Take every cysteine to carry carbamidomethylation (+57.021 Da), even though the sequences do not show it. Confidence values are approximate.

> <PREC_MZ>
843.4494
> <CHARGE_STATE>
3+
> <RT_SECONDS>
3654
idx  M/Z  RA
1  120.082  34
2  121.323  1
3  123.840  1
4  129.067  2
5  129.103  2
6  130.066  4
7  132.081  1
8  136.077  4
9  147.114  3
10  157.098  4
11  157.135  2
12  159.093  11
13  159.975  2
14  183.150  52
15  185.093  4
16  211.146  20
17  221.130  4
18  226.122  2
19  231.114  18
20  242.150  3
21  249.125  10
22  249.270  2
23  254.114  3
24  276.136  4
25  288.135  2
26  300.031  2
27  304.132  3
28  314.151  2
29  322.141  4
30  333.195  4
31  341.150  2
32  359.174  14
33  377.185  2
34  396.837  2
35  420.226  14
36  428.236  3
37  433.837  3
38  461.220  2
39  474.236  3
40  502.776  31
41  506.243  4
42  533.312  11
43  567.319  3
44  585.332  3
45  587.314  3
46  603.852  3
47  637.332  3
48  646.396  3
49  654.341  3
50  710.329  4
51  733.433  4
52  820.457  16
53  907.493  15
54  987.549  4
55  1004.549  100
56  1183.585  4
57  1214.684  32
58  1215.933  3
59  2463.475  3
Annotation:
- 147.11: y(1)+ +K
- 333.20: y(2)+ +W
- 420.23: y(3)+ +S
- 533.31: y(4)+ +L
- 646.40: y(5)+ +I
- 733.43: y(6)+ +S
- 820.46: y(7)+ +S
- 907.49: y(8)+ +S
- 1004.55: y(9)+ +P
- 502.78: y(9)++
- 1214.68: y(11)+ +PL
- 129.07: b(2)+ +GA
- 276.14: b(3)+ +F
- 377.19: b(4)+ +T
- 710.33: b(6)+ +FW
- 129.10: y(1)-H2O+
- 359.17: b(4)-H2O+
- 506.24: b(5)-H2O+
- 157.10: internal-PS-CO
- 183.15: internal-LP-CO
- 185.09: internal-PS
- 211.15: internal-LP
- 221.13: internal-FT-CO
- 231.11: internal-FT-H2O
- 242.15: internal-AIG
- 249.13: internal-FT
- 304.13: internal-SYA-H2O
- 322.14: internal-SYA
- 585.33: internal-PSSSIL
- 120.08: imm(F)
- 136.08: imm(Y)
- 159.09: imm(W)
Sequences that fit:
1. GAFTFWSYAIGLPLPSSSILSWK 0.99
Elemental formula: C124H178N26O31
Intensity explained: 86%
Backbone bonds with an ion: 14 of 22
Species: Homo sapiens

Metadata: Sample from Homo sapiens. The peptides result from digestion with trypsin. Acquired with HCD fragmentation.